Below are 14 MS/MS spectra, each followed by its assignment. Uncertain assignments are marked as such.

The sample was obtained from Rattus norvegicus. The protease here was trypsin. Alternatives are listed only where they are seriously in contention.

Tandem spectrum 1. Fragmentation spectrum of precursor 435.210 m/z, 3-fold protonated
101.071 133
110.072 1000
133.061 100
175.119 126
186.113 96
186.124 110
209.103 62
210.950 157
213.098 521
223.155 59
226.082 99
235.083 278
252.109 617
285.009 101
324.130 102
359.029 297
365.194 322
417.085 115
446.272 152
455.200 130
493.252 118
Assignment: NHLQDQLNQHG
Chance of being right: 99%
Modifications: none; Share of listed intensity explained: 69%; Bond coverage: 5 of 10; Specificity: one end was not made by the enzyme
Peak assignments:
mz,ion
101.071,imm(Q)
110.072,imm(H)
213.098,y2
235.083,b2-17
252.109,b2
324.130,y3-17
365.194,b3
455.200,y4
493.252,b4

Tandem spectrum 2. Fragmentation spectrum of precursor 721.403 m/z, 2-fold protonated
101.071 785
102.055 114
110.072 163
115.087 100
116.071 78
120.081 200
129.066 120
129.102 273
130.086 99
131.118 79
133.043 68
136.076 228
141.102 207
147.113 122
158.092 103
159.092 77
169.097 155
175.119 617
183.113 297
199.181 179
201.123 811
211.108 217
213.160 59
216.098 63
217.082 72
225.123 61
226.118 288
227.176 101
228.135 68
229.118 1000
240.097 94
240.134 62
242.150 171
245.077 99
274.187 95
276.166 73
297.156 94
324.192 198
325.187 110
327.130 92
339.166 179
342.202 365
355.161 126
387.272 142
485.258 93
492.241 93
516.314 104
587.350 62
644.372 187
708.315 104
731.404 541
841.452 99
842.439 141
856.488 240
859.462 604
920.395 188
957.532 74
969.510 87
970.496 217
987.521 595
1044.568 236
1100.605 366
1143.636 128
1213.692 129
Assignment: EVLLQQSGAELVR
Chance of being right: 99%
Modifications: none; Share of listed intensity explained: 64%; Bond coverage: 11 of 12
Peak assignments:
mz,ion
101.071,imm(Q)
102.055,a1
129.066,internal GA
158.092,y1-17
175.119,y1
199.181,internal LL-28
201.123,a2
211.108,b2-18
213.160,internal VL
216.098,internal QS
227.176,internal LL
229.118,b2
242.150,internal LQ
274.187,y2
324.192,b3-18
342.202,b3
387.272,y3
485.258,y9-18^2+
516.314,y4
587.350,y5
644.372,y6
731.404,y7
841.452,y8-18
842.439,y8-17
859.462,y8
969.510,y9-18
970.496,y9-17
987.521,y9
1100.605,y10
1213.692,y11

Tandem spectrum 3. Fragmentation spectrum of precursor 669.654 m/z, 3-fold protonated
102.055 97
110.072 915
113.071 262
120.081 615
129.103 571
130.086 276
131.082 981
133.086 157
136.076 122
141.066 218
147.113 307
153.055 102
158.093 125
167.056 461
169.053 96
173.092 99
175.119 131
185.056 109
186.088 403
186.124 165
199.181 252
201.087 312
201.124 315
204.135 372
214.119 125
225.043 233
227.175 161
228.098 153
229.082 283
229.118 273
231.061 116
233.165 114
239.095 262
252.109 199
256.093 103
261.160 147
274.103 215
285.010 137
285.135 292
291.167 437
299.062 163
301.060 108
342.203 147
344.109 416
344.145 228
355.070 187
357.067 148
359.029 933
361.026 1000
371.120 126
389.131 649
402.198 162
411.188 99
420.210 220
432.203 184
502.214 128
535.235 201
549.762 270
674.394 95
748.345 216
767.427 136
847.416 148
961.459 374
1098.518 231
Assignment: (cam)-TDDIIFFHNVNVDESGK
Chance of being right: 70%
Peak assignments:
mz,ion
102.055,imm(E)
110.072,imm(H)
120.081,imm(F)
129.103,y1-18
130.086,y1-17
131.082,a1
147.113,y1
186.124,y2-18
199.181,internal II-28
201.124,internal DI-28
204.135,y2
214.119,internal NV
227.175,internal II
229.118,internal DI
231.061,internal DD
233.165,internal IF-28
252.109,internal HN
256.093,b2-18
261.160,internal IF
274.103,b2
285.135,internal FH
291.167,y3
342.203,internal DII
344.145,internal DDI
371.120,b3-18
389.131,b3
402.198,y4-18
420.210,y4
432.203,internal FFH
502.214,b4
535.235,y5
549.762,y10^2+
748.345,y7
847.416,y8
961.459,y9
1098.518,y10

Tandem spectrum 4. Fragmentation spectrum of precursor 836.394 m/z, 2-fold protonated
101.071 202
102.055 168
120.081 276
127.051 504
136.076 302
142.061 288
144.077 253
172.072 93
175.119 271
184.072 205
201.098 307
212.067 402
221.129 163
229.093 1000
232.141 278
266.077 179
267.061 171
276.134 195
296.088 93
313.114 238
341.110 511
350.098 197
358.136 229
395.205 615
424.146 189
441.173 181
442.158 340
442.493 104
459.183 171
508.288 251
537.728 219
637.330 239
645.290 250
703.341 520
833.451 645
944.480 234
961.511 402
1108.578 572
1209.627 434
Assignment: NNGETFQLMELYGR
Chance of being right: 85%
Alternative assignments: NNEGTFQLMELYGR [5%]
Modifications: none; Share of listed intensity explained: 36%; Bond coverage: 6 of 13; Specificity: one end was not made by the enzyme
Peak assignments (top candidate):
mz,ion
101.071,imm(Q)
102.055,imm(E)
120.081,imm(F)
136.076,imm(Y)
175.119,y1
201.098,a2
212.067,b2-17
229.093,b2
232.141,y2
395.205,y3
508.288,y4
637.330,y5

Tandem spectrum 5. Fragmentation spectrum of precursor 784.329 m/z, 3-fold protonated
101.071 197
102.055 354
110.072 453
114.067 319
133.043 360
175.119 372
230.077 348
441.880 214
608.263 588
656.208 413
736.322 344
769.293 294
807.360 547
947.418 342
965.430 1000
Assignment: N(deam)GGC(cam)EHIC(cam)QESLGTAQC(cam)LC(cam)R
Chance of being right: 90%
Modifications: deamidation on N1, carbamidomethylation on C4, carbamidomethylation on C8, carbamidomethylation on C17 and carbamidomethylation on C19; Share of listed intensity explained: 91%; Bond coverage: 8 of 19
Peak assignments:
mz,ion
101.071,imm(Q)
102.055,imm(E)
110.072,imm(H)
133.043,imm(C(cam))
175.119,y1
230.077,b3
608.263,y4
656.208,b6
736.322,y5
769.293,b7
807.360,y6
947.418,y8-18
965.430,y8

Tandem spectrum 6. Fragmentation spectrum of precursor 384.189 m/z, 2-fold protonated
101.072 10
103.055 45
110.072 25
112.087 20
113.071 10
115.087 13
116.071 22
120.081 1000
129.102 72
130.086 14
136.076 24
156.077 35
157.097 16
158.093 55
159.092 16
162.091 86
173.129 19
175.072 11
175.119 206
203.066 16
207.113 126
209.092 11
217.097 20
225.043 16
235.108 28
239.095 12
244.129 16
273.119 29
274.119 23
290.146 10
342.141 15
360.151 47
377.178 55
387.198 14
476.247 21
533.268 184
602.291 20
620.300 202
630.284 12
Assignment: FSGVSN(deam)R
Chance of being right: 99%
Modifications: deamidation on N6; Share of listed intensity explained: 85%; Bond coverage: 6 of 6
Peak assignments:
mz,ion
112.087,imm(R-17)
120.081,imm(F)
129.102,internal GV-28
157.097,internal GV
158.093,y1-17
175.072,internal SN(deam)-28
175.119,y1
203.066,internal SN(deam)
207.113,a2
217.097,b2-18
235.108,b2
244.129,internal SGV
273.119,y2-17
274.119,b3-18
290.146,y2
360.151,y3-17
377.178,y3
476.247,y4
533.268,y5
602.291,y6-18
620.300,y6

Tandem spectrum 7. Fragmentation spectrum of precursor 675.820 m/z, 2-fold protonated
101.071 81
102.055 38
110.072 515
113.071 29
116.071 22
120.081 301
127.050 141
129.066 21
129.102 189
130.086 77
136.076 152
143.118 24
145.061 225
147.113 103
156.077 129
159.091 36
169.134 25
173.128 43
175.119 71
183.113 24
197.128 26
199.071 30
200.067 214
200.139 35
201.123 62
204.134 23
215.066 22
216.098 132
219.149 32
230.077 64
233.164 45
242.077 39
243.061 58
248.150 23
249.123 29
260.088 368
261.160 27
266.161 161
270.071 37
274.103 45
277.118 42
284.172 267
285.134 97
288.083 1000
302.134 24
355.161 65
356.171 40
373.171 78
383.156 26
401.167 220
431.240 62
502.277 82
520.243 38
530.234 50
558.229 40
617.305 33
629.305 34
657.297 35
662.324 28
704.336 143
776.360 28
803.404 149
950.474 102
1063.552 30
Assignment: (cam)-DDLFVSDAFHK
Chance of being right: 30%
Alternative assignments: DD(cam)LFVSDAFHK [25%]; D(cam)DLFVSDAFHK [20%]
Peak assignments (top candidate):
mz,ion
110.072,imm(H)
120.081,imm(F)
129.102,y1-18
130.086,y1-17
145.061,a1
147.113,y1
233.164,internal LF-28
260.088,a2
261.160,internal LF
266.161,y2-18
270.071,b2-18
274.103,internal SDA
284.172,y2
285.134,internal FH
288.083,b2
302.134,internal VSD
356.171,internal AFH
373.171,a3
383.156,b3-18
401.167,b3
431.240,y3
502.277,y4
617.305,y5
704.336,y6
803.404,y7
950.474,y8
1063.552,y9

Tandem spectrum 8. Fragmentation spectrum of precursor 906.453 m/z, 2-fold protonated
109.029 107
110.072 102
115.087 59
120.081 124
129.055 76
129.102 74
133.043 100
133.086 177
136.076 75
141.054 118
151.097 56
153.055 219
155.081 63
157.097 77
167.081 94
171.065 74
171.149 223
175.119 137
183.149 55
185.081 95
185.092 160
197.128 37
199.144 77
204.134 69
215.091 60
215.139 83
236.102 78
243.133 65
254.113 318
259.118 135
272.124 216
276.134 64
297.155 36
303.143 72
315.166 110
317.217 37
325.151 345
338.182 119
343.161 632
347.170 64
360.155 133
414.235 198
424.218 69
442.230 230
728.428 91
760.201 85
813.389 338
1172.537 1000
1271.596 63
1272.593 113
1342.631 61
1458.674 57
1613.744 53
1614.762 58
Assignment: VVPSSAVPFDFQAEYR
Chance of being right: 90%
Modifications: none; Share of listed intensity explained: 52%; Bond coverage: 7 of 15; Specificity: one end was not made by the enzyme
Peak assignments:
mz,ion
120.081,imm(F)
136.076,imm(Y)
171.149,a2
175.119,y1
199.144,b2
254.113,internal PSS-18
272.124,internal PSS
338.182,y2
343.161,internal PSSA
347.170,internal FQA
360.155,internal PFD
442.230,internal PSSAV
813.389,y6
1172.537,y9
1271.596,y10
1342.631,y11
1613.744,y14

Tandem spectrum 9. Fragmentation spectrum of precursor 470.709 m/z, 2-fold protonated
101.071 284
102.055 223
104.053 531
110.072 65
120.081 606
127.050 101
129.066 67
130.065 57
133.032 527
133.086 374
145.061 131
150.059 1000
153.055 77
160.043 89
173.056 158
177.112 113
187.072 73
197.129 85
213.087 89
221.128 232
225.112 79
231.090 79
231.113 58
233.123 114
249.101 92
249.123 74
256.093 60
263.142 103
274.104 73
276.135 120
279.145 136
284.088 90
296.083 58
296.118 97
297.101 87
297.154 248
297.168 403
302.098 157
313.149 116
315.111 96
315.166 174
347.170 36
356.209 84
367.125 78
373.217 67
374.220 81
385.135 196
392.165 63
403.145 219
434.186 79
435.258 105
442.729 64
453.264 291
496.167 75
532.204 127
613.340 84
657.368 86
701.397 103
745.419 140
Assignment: DGETFQLM
Chance of being right: 98%
Modifications: none; Share of listed intensity explained: 42%; Bond coverage: 5 of 7; Specificity: one end was not made by the enzyme
Peak assignments:
mz,ion
101.071,imm(Q)
102.055,imm(E)
104.053,imm(M)
120.081,imm(F)
145.061,a2
150.059,y1
173.056,b2
263.142,y2
274.104,a3
284.088,b3-18
302.098,b3
385.135,b4-18
403.145,b4
532.204,b5-18

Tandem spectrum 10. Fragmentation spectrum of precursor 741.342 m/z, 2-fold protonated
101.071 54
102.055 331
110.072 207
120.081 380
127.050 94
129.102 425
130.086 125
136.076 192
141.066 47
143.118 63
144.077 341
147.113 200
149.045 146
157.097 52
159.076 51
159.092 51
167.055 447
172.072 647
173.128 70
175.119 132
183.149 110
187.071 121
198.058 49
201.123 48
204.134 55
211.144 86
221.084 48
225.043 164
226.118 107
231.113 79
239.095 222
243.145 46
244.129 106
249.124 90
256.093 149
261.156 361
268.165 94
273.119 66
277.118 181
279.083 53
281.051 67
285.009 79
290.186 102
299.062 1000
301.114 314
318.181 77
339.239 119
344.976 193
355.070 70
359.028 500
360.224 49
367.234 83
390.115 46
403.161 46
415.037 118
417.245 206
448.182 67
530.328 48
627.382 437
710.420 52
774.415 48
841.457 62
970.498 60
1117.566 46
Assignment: (cam)-GGEFEMM(ox)PLGVNK
Chance of being right: 60%
Alternative assignments: (cam)-GGEFEM(ox)MPLGVNK [10%]
Peak assignments (top candidate):
mz,ion
102.055,imm(E)
120.081,imm(F)
129.102,y1-18
130.086,y1-17
144.077,a2
147.113,y1
172.072,b2
243.145,y2-18
244.129,y2-17
261.156,y2
268.165,internal PLG
273.119,a3
301.114,b3
360.224,y3
367.234,internal PLGV
417.245,y4
448.182,b4
530.328,y5
627.382,y6
710.420,y7-64
774.415,y7
841.457,y8-64
970.498,y9-64
1117.566,y10-64

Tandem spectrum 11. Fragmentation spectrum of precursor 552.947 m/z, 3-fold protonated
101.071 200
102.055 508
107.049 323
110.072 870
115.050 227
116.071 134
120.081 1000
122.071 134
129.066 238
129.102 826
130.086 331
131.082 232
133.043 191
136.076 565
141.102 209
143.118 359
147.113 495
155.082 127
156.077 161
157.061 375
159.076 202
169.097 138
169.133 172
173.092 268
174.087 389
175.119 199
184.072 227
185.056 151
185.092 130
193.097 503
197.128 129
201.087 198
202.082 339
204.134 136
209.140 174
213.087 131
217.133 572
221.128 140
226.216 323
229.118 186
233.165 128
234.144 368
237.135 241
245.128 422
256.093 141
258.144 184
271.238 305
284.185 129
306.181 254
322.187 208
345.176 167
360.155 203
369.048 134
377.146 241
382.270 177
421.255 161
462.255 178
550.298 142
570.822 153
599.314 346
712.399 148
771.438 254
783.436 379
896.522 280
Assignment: NSAEDPFIAIHVESK
Chance of being right: 99%
Modifications: none; Share of listed intensity explained: 46%; Bond coverage: 9 of 14; Specificity: one end was not made by the enzyme
Peak assignments:
mz,ion
102.055,imm(E)
110.072,imm(H)
120.081,imm(F)
129.102,y1-18
130.086,y1-17
147.113,y1
173.092,y3-18^2+
174.087,a2
184.072,b2-18
185.056,b2-17
202.082,b2
234.144,y2
256.093,b3-17
322.187,internal AIH
345.176,y3-18
360.155,internal DPF
421.255,internal AIHV
462.255,y4
570.822,y10^2+
599.314,y5
712.399,y6
783.436,y7
896.522,y8

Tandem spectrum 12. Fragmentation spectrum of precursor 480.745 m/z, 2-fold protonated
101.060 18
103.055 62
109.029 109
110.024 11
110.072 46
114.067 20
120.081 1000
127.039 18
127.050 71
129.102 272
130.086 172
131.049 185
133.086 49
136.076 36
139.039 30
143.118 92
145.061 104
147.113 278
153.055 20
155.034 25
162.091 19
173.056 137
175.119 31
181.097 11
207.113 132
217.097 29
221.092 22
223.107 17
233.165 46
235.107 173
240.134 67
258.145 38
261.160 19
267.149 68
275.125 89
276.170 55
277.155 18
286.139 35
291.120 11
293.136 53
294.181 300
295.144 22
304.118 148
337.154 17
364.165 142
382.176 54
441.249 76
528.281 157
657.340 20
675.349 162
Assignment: DGLFSFFK
Chance of being right: 99%
Modifications: none; Share of listed intensity explained: 73%; Bond coverage: 6 of 7; Specificity: one end was not made by the enzyme
Peak assignments:
mz,ion
120.081,imm(F)
129.102,y1-18
130.086,y1-17
145.061,a2
147.113,y1
173.056,b2
207.113,internal FS-28
217.097,internal FS-18
233.165,internal LF-28
235.107,internal FS
258.145,a3
261.160,internal LF
267.149,internal FF-28
276.170,y2-18
277.155,y2-17
286.139,b3
294.181,y2
295.144,internal FF
364.165,internal FSF-18
382.176,internal FSF
441.249,y3
528.281,y4
657.340,y5-18
675.349,y5

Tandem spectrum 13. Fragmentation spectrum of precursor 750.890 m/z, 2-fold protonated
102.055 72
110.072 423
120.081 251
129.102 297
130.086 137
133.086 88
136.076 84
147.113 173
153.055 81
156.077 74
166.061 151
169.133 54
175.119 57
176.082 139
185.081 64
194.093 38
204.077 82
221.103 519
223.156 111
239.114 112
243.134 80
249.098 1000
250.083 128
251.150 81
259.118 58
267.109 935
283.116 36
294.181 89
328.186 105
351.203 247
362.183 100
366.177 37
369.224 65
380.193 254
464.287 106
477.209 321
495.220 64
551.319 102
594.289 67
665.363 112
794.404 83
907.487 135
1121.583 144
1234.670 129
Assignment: EHIDVLENSLGFK
Chance of being right: 99%
Modifications: none; Share of listed intensity explained: 77%; Bond coverage: 11 of 12; Specificity: one end was not made by the enzyme
Peak assignments:
mz,ion
102.055,a1
110.072,imm(H)
120.081,imm(F)
129.102,y1-18
130.086,y1-17
147.113,y1
223.156,internal HI-28
239.114,a2
243.134,internal LE
249.098,b2-18
251.150,internal HI
267.109,b2
294.181,y2
328.186,internal IDV
351.203,y3
362.183,b3-18
366.177,internal HID
380.193,b3
464.287,y4
477.209,b4-18
495.220,b4
551.319,y5
594.289,b5
665.363,y6
794.404,y7
907.487,y8
1121.583,y10
1234.670,y11

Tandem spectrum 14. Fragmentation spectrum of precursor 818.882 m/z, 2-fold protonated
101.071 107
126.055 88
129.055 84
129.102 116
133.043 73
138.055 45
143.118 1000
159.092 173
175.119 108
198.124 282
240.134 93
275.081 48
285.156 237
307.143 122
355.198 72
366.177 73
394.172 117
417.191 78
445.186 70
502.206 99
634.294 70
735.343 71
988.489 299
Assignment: (cam)-INC(cam)GFPGVTAQQC(cam)K
Chance of being right: 75%
Peak assignments:
mz,ion
101.071,imm(Q)
129.102,y1-18
133.043,imm(C(cam))
143.118,a1
275.081,internal NC(cam)
285.156,b2
307.143,y2
355.198,internal PGVT
417.191,a3
445.186,b3
502.206,b4
634.294,y5
735.343,y6
988.489,y9